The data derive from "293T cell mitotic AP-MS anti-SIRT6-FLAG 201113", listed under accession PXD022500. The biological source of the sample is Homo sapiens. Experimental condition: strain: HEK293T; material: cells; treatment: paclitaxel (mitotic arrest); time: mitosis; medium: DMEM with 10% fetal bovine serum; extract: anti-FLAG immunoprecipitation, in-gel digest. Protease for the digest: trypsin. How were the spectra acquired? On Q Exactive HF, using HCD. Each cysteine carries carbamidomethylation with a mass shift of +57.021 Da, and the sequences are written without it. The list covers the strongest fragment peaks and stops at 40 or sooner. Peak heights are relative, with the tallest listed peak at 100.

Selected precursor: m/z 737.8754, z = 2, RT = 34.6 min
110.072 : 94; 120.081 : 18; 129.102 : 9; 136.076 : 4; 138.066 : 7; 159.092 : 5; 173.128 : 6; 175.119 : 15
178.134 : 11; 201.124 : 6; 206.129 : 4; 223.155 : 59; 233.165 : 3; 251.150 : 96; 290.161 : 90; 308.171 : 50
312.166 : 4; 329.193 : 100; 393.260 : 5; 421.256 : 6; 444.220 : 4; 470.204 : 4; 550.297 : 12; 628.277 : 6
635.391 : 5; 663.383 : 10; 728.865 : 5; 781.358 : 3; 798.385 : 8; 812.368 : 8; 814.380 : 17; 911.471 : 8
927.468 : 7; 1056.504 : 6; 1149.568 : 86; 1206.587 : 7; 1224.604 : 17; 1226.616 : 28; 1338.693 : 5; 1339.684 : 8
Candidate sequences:
- HLAEVLERVNS[Phospho]K (prob. 0.40)
Neutral mass: 1473.736 Da
Fragment assignments:
m/z 812.368: y6
m/z 1224.604: y10
m/z 251.150: b2
m/z 550.297: b5
m/z 663.383: b6
m/z 129.102: y1-H2O
m/z 1206.587: y10-H2O
m/z 223.155: a2
m/z 635.391: a6
m/z 728.865: p-H2O++
m/z 110.072: H immonium